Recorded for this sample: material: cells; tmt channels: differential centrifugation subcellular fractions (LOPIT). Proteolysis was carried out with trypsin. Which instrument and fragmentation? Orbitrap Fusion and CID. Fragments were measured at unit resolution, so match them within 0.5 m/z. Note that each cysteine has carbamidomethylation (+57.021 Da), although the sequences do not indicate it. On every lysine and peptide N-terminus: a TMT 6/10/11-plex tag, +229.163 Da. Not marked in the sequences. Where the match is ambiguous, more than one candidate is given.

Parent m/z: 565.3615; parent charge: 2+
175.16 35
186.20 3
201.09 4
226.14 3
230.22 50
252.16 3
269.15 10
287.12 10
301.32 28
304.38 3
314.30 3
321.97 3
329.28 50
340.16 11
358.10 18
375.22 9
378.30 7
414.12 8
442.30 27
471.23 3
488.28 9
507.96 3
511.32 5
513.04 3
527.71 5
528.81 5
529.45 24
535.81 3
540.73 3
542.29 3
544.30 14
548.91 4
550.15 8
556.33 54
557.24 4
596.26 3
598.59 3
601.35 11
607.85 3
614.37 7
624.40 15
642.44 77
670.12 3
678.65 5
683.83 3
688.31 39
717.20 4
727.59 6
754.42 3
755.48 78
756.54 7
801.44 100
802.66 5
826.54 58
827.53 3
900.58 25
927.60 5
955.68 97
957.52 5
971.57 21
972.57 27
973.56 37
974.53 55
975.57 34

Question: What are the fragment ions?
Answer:
801.44	y7
955.68	b7
755.48	b5
642.44	b4
826.54	b6
556.33	precursor-H2O++
329.28	b1
688.31	y6
175.16	y1
301.32	a1 or y5++
442.30	b2
529.45	b3
358.10	y3-NH3
624.40	b4-H2O
601.35	y5
287.12	y2-NH3
488.28	y4
375.22	y3
756.54	b5 M+1
927.60	a7
511.32	b3-H2O
471.23	y4-NH3
827.53	b6 M+1

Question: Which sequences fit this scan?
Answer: VLSLIAER
Assignment confidence: secure

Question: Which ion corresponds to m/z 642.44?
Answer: It is b4 at m/z 642.44: the first 4 residues (VLSL), charge 1+.

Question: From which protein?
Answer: Arsenite methyltransferase (PAPYR_6075, A0ABQ8UL97), residues 625 to 632.

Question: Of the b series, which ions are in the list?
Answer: b1, b2, b3, b4, b5, b6 and b7.

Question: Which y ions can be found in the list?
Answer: y1, y3, y4, y5, y6 and y7.